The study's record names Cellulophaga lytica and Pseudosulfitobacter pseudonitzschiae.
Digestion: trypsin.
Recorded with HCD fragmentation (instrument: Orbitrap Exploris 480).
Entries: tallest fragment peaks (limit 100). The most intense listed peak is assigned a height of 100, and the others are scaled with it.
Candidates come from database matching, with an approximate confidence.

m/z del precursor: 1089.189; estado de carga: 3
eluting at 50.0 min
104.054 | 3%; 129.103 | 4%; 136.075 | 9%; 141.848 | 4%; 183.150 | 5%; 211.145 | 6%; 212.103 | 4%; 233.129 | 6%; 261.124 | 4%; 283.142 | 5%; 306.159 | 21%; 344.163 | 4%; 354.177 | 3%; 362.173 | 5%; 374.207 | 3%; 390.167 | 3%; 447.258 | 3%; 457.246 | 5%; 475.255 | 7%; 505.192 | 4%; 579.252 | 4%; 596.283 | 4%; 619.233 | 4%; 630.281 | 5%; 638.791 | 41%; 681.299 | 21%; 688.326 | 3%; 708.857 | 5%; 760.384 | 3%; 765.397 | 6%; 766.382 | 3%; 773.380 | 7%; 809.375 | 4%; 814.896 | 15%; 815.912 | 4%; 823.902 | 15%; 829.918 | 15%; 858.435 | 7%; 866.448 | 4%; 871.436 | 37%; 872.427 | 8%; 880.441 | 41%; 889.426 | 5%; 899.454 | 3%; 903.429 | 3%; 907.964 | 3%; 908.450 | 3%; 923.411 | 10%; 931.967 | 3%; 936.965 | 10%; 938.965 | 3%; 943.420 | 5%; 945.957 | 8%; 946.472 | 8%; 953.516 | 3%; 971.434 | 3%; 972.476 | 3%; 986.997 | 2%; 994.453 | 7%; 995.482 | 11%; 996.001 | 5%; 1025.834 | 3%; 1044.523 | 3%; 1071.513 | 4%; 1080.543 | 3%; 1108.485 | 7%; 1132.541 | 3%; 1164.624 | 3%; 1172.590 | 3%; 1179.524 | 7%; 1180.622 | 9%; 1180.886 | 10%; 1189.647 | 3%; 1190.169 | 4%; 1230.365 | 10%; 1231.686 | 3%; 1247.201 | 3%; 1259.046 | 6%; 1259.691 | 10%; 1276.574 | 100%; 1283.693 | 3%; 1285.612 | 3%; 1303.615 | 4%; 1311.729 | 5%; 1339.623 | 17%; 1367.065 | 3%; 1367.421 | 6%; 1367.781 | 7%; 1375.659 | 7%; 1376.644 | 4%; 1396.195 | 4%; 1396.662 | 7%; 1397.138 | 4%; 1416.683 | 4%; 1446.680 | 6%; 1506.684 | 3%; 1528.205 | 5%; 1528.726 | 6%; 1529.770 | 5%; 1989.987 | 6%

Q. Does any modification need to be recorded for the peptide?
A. No, none to report.

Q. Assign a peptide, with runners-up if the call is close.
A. LPYTLGDEIREELETMVPANANQPYDMR - 0.99

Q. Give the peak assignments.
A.
- 306.159: y2
- 681.299: y5
- 809.375: y6
- 923.411: y7
- 994.453: y8
- 1108.485: y9
- 1179.524: y10
- 1276.574: y11
- 638.791: y11++
- 1375.659: y12
- 688.326: y12++
- 1506.684: y13
- 1132.541: y19++
- 1339.623: y23++
- 1446.680: y25++
- 1528.205: y26++
- 211.145: b2
- 374.207: b3
- 475.255: b4
- 760.384: b7
- 889.426: b8
- 1416.683: b12
- 708.857: b12++
- 1529.770: b13
- 765.397: b13++
- 829.918: b14++
- 880.441: b15++
- 945.957: b16++
- 1989.987: b17
- 995.482: b17++
- 630.281: y11-NH3++
- 457.246: b4-H2O
- 871.436: b8-H2O
- 936.965: b16-H2O++
- 986.997: b17-NH3++
- 183.150: a2
- 447.258: a4
- 233.129: internal-PY-CO
- 261.124: internal-PY
- 283.142: internal-PAN
- 344.163: internal-PYT-H2O
- 354.177: internal-PANA
- 362.173: internal-PYT
- 596.283: internal-PANANQ
- 104.054: M immonium
- 136.075: Y immonium

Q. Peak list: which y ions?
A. y2, y5, y6, y7, y8, y9, y10, y11, y12, y13, y19, y23, y25 and y26.

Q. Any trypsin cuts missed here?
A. After R10; 1 in total.

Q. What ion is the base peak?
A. The ion at m/z 1276.574 is y11, corresponding to the last 11 residues (PANANQPYDMR), charge 1+.